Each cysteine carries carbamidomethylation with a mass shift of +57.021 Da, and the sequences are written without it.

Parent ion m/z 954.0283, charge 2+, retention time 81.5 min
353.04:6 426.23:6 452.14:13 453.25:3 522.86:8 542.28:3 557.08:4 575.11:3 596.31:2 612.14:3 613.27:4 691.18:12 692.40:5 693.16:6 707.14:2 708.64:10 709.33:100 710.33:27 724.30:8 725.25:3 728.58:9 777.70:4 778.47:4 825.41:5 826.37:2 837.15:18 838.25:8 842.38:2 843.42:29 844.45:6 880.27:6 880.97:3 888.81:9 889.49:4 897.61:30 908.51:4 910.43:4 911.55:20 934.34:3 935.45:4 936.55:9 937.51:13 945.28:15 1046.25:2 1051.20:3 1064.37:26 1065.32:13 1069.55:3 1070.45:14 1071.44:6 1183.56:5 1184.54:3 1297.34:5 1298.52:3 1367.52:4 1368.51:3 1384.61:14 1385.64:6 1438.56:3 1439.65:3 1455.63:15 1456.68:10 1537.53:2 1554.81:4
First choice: unknown

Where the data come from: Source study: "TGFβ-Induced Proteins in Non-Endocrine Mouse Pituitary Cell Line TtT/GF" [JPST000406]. The specimen is from Mus musculus. Enzyme: trypsin. What were the spectra measured on? LTQ Orbitrap. Expect fragment mass errors of up to 0.5 m/z.